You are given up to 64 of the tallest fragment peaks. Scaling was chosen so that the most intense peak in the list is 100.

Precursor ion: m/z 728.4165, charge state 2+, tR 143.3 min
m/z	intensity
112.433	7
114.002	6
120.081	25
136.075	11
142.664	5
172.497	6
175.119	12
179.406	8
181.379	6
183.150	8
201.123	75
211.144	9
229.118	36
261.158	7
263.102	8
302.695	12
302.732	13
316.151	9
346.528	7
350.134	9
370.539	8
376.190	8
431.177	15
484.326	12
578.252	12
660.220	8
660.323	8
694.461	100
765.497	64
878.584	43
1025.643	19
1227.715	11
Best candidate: DISDFLAPLPIVR (99%)
Chemical formula: C68H110N16O19
Precursor mass error: +3.5 ppm
Share of listed intensity explained: 82%
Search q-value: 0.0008
Taxon: Caenorhabditis elegans
Measured neutral mass: 1454.818 Da
Residues the ladder does not order: D1-I2, P8-L9, P10-V12
Marked peaks: F immonium 120.081; y(1)+ 175.119; internal PL-CO 183.150; a(2)+ 201.123; internal PL 211.144; b(2)+ 229.118; internal FL 261.158; internal DF 263.102; b(3)+ 316.151; internal SDF 350.134; internal DFL 376.190; b(4)+ 431.177; y(4)+ 484.326; b(5)+ 578.252; y(6)+ 694.461; y(7)+ 765.497; y(8)+ 878.584; y(9)+ 1025.643; y(11)+ 1227.715

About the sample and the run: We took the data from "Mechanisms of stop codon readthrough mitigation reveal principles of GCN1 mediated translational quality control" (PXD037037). The study's record names Caenorhabditis elegans and Homo sapiens. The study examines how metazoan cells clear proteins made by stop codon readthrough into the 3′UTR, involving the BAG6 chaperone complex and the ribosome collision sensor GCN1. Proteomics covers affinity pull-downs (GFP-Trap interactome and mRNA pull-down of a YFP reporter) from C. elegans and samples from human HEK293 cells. Protein cleavage by trypsin. Acquisition details: instrument Q Exactive HF, fragmentation HCD.